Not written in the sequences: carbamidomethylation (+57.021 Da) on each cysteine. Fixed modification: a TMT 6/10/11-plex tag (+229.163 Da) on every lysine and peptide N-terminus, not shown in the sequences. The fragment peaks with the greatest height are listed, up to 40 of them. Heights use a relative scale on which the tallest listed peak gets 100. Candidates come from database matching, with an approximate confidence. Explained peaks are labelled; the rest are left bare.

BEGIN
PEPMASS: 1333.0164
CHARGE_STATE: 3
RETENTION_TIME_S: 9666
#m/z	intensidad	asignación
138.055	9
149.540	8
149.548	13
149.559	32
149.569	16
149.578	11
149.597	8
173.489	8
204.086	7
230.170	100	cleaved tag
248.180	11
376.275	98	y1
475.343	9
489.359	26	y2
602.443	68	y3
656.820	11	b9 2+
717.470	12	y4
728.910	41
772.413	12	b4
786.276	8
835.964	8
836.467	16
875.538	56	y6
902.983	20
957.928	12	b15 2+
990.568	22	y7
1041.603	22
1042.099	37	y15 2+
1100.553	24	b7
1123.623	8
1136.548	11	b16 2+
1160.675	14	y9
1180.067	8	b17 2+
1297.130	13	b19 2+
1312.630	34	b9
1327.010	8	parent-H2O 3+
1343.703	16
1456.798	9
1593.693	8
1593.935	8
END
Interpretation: QREEQAEPDGTEEADKSAYLMGLN(+0.98)SADLLK
Conf.: 0.90
Modified residues: deamidation on N24
Intensity explained: 66%
Cleavages seen: 14 of 29
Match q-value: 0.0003

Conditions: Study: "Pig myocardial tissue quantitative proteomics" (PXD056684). This sample is of Sus scrofa domesticus origin. Conditions of this sample: strain: Large White; material: myocardial tissue. Proteolysis: trypsin. The mass spectrometer used was Orbitrap Fusion, with HCD as the fragmentation method.